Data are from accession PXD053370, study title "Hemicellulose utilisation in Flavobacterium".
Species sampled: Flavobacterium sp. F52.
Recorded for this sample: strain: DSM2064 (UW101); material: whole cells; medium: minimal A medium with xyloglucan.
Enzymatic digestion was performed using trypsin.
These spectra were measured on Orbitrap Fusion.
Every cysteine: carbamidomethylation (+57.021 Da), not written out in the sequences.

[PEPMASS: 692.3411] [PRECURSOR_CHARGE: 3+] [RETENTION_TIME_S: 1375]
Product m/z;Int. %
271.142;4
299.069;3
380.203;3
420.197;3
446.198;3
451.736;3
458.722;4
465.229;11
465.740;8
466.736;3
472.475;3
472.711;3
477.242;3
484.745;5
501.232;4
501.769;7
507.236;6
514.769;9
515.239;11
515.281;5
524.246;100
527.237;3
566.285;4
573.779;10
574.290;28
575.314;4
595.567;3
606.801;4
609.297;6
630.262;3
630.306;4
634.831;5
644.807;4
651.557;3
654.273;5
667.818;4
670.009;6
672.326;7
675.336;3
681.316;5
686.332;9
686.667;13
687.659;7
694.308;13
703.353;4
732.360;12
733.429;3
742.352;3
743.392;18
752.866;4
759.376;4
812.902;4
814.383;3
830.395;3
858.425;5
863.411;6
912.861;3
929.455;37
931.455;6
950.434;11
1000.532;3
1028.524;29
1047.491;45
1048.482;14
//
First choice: ITKDDAVNAVPSMGTPTGGSR at M+1
Chance of being right: 0.90
Other candidates: none
Intensity explained: 49%; Residues the ladder does not order: I1-V7, T17-R21
Fragment matches:
y5 477.242
y6 574.290
y7 675.336
y8 732.360
y9 863.411
y10 950.434
y11 1047.491
y11(2+) 524.246
y12(2+) 573.779
y13(2+) 609.297
b7 743.392
y11-H2O(2+) 515.239
b15-NH3(2+) 742.352
precursor-NH3(3+) 686.332
precursor-NH3(3+) M+1 686.667